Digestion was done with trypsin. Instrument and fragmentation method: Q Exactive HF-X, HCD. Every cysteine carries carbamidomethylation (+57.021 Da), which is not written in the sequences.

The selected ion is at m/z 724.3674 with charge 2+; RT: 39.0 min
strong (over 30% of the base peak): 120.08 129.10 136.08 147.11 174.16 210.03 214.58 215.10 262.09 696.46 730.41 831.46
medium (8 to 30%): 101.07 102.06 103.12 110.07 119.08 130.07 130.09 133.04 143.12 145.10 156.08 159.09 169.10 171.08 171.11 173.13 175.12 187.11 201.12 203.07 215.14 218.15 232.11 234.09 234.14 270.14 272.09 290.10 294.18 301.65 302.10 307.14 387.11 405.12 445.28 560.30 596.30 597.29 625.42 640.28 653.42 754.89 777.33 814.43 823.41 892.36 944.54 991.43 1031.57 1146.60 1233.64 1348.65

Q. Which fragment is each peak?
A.
129.10,y1-H2O+
130.09,y1-NH3+
147.11,y1+
187.11,a2+
201.12,y2-NH3+
215.10,b2+
218.15,y2+
272.09,int. SDS-H2O
290.10,int. SDS
405.12,int. DSDS
445.28,y4+
560.30,y5+
730.41,y7+
814.43,y8-NH3+
831.46,y8+
944.54,y9+
1031.57,y10+
1146.60,y11+
1233.64,y12+
1348.65,y13+

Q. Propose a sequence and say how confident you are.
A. VDSDSLTGLN(+0.98)NLAK
Confidence: 0.95

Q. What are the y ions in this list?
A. y1, y2, y4, y5, y7, y8, y9, y10, y11, y12 and y13.